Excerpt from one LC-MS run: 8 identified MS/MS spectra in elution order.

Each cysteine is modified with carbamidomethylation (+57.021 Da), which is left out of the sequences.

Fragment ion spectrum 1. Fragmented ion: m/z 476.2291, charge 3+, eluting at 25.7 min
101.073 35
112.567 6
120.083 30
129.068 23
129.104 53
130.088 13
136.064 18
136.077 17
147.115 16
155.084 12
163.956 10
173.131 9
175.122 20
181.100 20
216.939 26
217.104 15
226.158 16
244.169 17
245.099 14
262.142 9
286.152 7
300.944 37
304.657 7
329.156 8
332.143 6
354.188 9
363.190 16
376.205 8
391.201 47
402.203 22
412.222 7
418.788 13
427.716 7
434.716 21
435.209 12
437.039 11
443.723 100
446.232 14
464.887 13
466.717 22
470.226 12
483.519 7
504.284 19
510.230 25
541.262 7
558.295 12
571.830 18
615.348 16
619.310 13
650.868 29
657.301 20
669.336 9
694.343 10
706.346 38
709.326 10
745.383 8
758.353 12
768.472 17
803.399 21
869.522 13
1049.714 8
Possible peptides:
1. KPGEEQTFM[Oxidation]TDK - 0.99
Molecular formula: C60H95N15O23S
Calculated mass: 1425.6446 Da
Error: +14.6 ppm
Intensity explained: 28%
Bond coverage: 9 of 11
Peak annotations:
ion	m/z
immonium Q	101.073
immonium F	120.083
y1-H2O	129.104
y1-NH3	130.088
y1	147.115
b2	226.158
y2	262.142
y5²⁺	329.156
y3	363.190
b4	412.222
y4-CH4SO	446.232
parent-H2O³⁺	470.226
y4	510.230
b5	541.262
y5	657.301
b6	669.336
y6	758.353

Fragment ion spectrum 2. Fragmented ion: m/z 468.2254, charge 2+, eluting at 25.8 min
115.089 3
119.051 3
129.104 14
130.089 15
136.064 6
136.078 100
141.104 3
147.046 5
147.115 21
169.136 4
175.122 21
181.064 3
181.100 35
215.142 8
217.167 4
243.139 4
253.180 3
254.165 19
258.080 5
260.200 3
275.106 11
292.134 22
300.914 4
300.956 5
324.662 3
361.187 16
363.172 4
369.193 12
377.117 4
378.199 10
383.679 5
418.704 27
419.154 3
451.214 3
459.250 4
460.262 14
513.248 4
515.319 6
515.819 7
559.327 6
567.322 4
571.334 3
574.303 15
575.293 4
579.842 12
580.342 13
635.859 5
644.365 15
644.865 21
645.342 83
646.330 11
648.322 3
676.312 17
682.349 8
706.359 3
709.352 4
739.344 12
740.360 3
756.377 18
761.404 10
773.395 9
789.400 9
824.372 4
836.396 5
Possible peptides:
1. NDM[Oxidation]VVGER - 0.90
Molecular formula: C36H62N12O15S
Calculated mass: 934.4178 Da
Error: +19.7 ppm
Intensity explained: 9%
Bond coverage: 5 of 7
Protein's organism: Brochothrix thermosphacta
Peak annotations:
ion	m/z
y1	175.122
y3	361.187
b3	377.117
y4	460.262
y5	559.327
y6	706.359
Further peaks fit a co-eluting peptide: YQANVADR, 2+, precursor 468.74. Ions: b2 292.134, b3 363.172, y5 574.303, y6 645.342, y7 773.395

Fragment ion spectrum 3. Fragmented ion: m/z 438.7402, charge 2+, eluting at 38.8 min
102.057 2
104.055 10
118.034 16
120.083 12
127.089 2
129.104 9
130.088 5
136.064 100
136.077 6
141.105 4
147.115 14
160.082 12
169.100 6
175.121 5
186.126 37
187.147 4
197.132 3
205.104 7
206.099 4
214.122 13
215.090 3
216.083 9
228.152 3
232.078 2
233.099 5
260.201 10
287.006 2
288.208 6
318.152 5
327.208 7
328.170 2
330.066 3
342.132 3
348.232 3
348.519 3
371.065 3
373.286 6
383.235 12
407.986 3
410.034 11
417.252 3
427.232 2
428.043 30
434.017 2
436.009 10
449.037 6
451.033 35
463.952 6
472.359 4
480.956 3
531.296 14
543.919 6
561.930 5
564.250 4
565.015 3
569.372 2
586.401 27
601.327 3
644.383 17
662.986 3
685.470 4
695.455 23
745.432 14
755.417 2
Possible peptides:
1. MTINEIR - 0.90
Molecular formula: C36H65N11O12S
Calculated mass: 875.4535 Da
Error: +14.1 ppm
Intensity explained: 14%
Bond coverage: 6 of 6
Peak annotations:
ion	m/z
immonium E	102.057
immonium M	104.055
y1	175.121
a2	205.104
b2-H2O	215.090
b2	233.099
y2	288.208
y3	417.252
y4	531.296
y5	644.383
y6	745.432

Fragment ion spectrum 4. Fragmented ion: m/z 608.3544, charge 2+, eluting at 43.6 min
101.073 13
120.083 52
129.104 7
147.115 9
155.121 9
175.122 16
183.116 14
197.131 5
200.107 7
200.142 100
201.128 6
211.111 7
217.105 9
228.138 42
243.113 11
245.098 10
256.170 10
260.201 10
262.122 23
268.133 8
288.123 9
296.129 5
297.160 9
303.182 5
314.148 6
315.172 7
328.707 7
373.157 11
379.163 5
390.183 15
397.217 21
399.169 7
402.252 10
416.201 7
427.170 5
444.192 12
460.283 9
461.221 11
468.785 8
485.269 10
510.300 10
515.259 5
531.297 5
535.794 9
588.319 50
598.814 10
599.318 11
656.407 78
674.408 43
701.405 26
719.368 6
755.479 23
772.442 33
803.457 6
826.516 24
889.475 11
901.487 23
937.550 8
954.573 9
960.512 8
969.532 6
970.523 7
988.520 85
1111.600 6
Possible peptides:
1. FNQAVPVAEIK - 0.90
Molecular formula: C56H90N14O16
Calculated mass: 1214.6659 Da
Error: +23.3 ppm
Intensity explained: 36%
Bond coverage: 7 of 10
Protein's organism: Brochothrix thermosphacta
Peak annotations:
ion	m/z
immonium Q	101.073
immonium F	120.083
y1-H2O	129.104
y1	147.115
b2-NH3	245.098
y2	260.201
b2	262.122
int(NQA)	314.148
y6²⁺	328.707
b3-NH3	373.157
b3	390.183
int(PVAE)	397.217
b4-NH3	444.192
y4	460.283
b4	461.221
y9-H2O²⁺	468.785
int(PVAEI)	510.300
y6	656.407
y7	755.479
y8	826.516
y9-NH3	937.550
y9	954.573
Further peaks fit a co-eluting peptide: NLSEALGEVQR, 2+, precursor 608.33. Ions: y1 175.122, b2 228.138, y2 303.182, b3 315.172, y3 402.252, y4 531.297, y5 588.319, y6 701.405, y7 772.442, y8 901.487, y9 988.520

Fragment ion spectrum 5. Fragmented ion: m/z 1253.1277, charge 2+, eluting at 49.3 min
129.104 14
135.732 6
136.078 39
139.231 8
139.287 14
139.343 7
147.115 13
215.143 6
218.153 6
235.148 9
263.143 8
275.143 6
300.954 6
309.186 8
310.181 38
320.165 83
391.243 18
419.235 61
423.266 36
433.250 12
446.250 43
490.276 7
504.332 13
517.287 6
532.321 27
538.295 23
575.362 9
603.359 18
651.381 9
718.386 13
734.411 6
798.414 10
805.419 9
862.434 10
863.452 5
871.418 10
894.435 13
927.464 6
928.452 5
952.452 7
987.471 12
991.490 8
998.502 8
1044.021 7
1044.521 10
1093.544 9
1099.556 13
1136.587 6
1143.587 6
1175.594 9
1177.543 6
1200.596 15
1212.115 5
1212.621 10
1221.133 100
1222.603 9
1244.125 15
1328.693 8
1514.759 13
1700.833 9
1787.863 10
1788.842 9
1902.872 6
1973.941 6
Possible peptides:
1. GVYVLADSGEGEKTTAEM[Oxidation]IDLYK - 0.99
Molecular formula: C109H173N25O40S
Calculated mass: 2504.1992 Da
Error: +16.6 ppm
Intensity explained: 74%
Bond coverage: 19 of 22
Protein's organism: Brochothrix thermosphacta
Peak annotations:
ion	m/z
a2	129.104
immonium Y	136.078
y1	147.115
int(VY-CO)	235.148
int(VY)	263.143
y2	310.181
b3	320.165
b4	419.235
y3	423.266
b5	532.321
y4	538.295
a6	575.362
b6	603.359
y5	651.381
b7	718.386
y6	798.414
b8	805.419
b9	862.434
y16²⁺	894.435
y7	927.464
y18²⁺	987.471
b10	991.490
y8	998.502
y19²⁺	1044.021
y19²⁺ isotope	1044.521
y20²⁺	1093.544
y9	1099.556
b12	1177.543
y10	1200.596
parent-CH4SO²⁺	1221.133
parent-H2O²⁺	1244.125
y11	1328.693
y13	1514.759
y15	1700.833
y16	1787.863
y17	1902.872
y18	1973.941

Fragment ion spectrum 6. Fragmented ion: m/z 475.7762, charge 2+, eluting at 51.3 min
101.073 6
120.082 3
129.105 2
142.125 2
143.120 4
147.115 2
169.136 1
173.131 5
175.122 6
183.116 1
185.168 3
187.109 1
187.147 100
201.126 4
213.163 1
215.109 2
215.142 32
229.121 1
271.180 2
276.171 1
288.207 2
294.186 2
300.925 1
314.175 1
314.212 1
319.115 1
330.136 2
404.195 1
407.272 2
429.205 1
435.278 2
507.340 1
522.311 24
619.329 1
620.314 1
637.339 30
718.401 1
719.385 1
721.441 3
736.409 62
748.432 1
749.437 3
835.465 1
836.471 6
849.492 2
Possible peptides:
1. TLVDSFIR - 0.99
Molecular formula: C43H71N11O13
Calculated mass: 949.5233 Da
Error: +15.3 ppm
Intensity explained: 82%
Bond coverage: 7 of 7
Protein's organism: Brochothrix thermosphacta
Peak annotations:
ion	m/z
immonium F	120.082
y1	175.122
int(LV-CO)	185.168
a2	187.147
int(LV)	213.163
b2	215.142
y2-NH3	271.180
y2	288.207
b3	314.212
y3	435.278
y4	522.311
y5-H2O	619.329
y5-NH3	620.314
y5	637.339
y6-H2O	718.401
y6-NH3	719.385
y6	736.409
y7	849.492

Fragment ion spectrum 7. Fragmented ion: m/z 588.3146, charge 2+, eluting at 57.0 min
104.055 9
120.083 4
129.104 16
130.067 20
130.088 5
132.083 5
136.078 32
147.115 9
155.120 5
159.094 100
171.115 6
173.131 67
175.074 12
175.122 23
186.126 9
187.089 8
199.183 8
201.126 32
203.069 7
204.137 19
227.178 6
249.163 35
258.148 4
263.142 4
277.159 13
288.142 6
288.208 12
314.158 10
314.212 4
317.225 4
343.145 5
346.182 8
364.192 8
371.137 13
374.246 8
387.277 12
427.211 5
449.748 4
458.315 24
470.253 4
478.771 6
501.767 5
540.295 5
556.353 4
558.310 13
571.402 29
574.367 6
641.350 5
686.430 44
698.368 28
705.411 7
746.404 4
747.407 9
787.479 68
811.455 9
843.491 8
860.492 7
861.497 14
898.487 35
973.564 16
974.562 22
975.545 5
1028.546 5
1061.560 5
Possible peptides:
1. DSWTDLAVLR - 0.99
Molecular formula: C52H82N14O17
Calculated mass: 1174.5982 Da
Error: +13.9 ppm
Intensity explained: 39%
Bond coverage: 8 of 9
Protein's organism: Brochothrix thermosphacta
Peak annotations:
ion	m/z
immonium W	159.094
a2	175.074
y1	175.122
b2	203.069
y2	288.208
b3-H2O	371.137
y3	387.277
y4	458.315
y8-NH3²⁺	478.771
y5	571.402
y6	686.430
y7	787.479
y8	973.564

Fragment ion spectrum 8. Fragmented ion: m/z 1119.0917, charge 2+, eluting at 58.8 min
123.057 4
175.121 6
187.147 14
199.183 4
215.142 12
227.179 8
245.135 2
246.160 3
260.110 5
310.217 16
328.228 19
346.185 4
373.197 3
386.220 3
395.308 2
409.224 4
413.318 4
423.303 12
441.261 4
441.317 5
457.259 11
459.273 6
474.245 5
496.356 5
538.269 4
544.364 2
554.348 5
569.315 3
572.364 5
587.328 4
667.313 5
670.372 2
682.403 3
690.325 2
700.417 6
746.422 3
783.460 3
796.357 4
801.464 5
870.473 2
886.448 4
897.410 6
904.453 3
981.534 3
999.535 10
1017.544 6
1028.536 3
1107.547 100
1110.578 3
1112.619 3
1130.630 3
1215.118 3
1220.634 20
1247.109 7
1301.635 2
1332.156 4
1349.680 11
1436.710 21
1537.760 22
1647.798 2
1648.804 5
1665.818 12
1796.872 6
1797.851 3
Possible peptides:
1. LLTLMQTSEIPLTEEEYAR - 0.99
Molecular formula: C98H161N23O34S
Calculated mass: 2236.1297 Da
Error: +17.5 ppm
Intensity explained: 82%
Bond coverage: 16 of 18
Protein's organism: Brochothrix thermosphacta
Peak annotations:
ion	m/z
y1	175.121
int(LT-CO)	187.147
a2	199.183
int(LT)	215.142
b2	227.179
int(LM)	245.135
y2	246.160
int(MQ)	260.110
b3-H2O	310.217
b3	328.228
int(TLM)	346.185
int(LMQ)	373.197
y3	409.224
a4	413.318
b4-H2O	423.303
b4	441.317
int(LTLM)	459.273
int(TLMQ)	474.245
y4	538.269
b5-H2O	554.348
y5	667.313
b6-H2O	682.403
b6	700.417
b7-H2O	783.460
y6	796.357
b7	801.464
y7	897.410
b9-H2O	999.535
b9	1017.544
y9	1107.547
parent-NH3²⁺	1110.578
b10-H2O	1112.619
b10	1130.630
y10	1220.634
y11	1349.680
y12	1436.710
y13	1537.760
y14-H2O	1647.798
y14-NH3	1648.804
y14	1665.818
y15	1796.872

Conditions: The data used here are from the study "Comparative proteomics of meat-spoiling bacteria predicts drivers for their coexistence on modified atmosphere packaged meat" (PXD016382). Conditions of this sample: material: bacterial cells; medium: meat simulation medium; time: exponential growth phase. The digesting enzyme was trypsin. Instrument: Q Exactive HF-X (fragmentation by HCD).